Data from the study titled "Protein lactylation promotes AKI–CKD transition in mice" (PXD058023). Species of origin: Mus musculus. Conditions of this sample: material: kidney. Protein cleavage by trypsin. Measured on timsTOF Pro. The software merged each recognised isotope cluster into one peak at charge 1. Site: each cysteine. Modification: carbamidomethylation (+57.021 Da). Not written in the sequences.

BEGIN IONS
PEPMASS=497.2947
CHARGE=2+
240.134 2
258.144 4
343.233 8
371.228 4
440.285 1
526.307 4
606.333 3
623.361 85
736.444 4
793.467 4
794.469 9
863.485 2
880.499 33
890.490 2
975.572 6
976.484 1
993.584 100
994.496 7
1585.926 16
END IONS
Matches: {"LSGLPK(+86.04)HR": 0.90}
Elemental formula: C44H76N14O12
Explained intensity: 85%
Backbone bonds with an ion: 5 of 7
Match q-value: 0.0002
From protein: L-lactate dehydrogenase B chain (Ldhb, P16125)
Protein's organism: Mus musculus
Neutral mass: 992.575 Da
Order not fixed by the main ion series: K6-R8
Peaks accounted for: 526.307 [y3], 623.361 [y4], 736.444 [y5], 793.467 [y6], 880.499 [y7], 258.144 [b3], 371.228 [b4], 606.333 [y4-NH3], 240.134 [b3-H2O], 343.233 [a4], 993.584 [precursor]